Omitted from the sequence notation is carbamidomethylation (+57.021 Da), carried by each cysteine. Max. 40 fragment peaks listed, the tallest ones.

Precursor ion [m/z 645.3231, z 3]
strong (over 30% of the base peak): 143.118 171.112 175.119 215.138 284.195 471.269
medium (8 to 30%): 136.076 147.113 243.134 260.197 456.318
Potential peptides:
#1 GIIANPNCTTM(+15.99)AAM(+15.99)PVLK (0.90)
Modifications: oxidation on M11 and oxidation on M14 | Elemental formula: C81H140N22O26S3 | Precursor error: +0.2 ppm | Matched intensity: 48% | Bonds covered: 5 of 17 | Neutral mass: 1932.947 Da
Peak assignments: {"a2": 143.118, "y1": 147.113, "b2": 171.112, "y2": 260.197, "b3": 284.195, "y4": 456.318}

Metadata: The sample analysed here came from Microbacterium sp. Experimental condition: strain: HG3. Digestion: trypsin. Instrument for these spectra: Q Exactive HF.